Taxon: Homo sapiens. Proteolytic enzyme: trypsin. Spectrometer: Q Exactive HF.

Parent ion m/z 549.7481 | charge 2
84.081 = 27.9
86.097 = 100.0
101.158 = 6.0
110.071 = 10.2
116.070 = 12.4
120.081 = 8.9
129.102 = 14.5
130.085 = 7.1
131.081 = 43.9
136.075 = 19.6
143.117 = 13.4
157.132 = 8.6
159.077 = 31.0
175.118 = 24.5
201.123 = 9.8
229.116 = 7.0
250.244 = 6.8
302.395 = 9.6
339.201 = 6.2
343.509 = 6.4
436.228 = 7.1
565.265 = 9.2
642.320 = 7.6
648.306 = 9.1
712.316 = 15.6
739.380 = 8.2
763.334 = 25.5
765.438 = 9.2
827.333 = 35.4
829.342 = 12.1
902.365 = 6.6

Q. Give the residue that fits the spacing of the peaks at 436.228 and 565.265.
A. The interval measures 129.037 and matches glutamate (E), residue mass 129.043.

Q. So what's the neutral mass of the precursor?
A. Neutral mass: 1097.482 Da; formula: (m/z − 1.00728) × 2.

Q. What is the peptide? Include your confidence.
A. SALDM(+15.99)ENFR
Match confidence: very high, 99%

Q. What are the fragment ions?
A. 86.097 is immonium L/I, 120.081 is immonium F, 131.081 is a2, 159.077 is b2, 175.118 is y1, 201.123 is int. LD-CO, 229.116 is int. LD, 436.228 is y3, 565.265 is y4, 648.306 is y5-CH4SO, 712.316 is y5, 763.334 is y6-CH4SO, 827.333 is y6